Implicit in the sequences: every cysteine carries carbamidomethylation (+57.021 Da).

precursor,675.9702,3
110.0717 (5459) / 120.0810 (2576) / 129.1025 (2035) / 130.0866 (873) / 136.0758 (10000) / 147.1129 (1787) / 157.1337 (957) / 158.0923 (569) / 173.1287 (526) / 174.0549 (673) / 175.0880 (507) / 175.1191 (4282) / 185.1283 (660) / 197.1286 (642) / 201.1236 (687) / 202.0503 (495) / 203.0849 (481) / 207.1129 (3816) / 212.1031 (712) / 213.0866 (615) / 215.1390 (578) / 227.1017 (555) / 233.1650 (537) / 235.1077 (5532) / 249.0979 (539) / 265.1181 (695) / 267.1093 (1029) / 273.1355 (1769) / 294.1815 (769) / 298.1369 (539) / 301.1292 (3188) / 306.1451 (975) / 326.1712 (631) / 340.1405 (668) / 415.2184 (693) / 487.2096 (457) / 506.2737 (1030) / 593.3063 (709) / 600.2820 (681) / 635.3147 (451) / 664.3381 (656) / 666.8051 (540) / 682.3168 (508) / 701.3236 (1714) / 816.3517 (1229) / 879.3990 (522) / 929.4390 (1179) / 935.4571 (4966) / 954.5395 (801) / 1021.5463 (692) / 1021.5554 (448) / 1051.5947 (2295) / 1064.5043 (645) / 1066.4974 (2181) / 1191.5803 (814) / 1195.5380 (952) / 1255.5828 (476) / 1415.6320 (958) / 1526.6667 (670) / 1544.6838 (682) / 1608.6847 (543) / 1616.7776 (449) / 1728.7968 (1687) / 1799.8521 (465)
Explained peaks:
235.11  a2
110.07  immonium H
935.46  y9
175.12  y1
120.08  immonium F
506.27  y4
593.31  y5
1064.50  y10
158.09  y1-NH3
1616.78  y15
Possible sequences:
1. DFM[Oxidation]TSNIHEPGSTSPFSR, probability 90%
PTMs: oxidation on M3; Theoretical neutral mass: 2024.8898 Da; Precursor error: -0.5 ppm; Matched intensity: 30%; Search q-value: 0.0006; Order not shown by the fragments: D1-M3, T4-H8, P10-T13, P15-S17

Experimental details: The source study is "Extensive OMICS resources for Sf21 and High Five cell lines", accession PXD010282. Species listed for the study: Spodoptera frugiperda and Trichoplusia ni. Conditions of this sample: strain: Sf21; material: cells; extract: tryptic peptides, high pH reversed-phase prefractionated; method: MaxQuant Andromeda peak list, HCD FTMS. Digestion was done with trypsin. Fragment m/z values are singly charged equivalents where a charge could be assigned, and as recorded otherwise.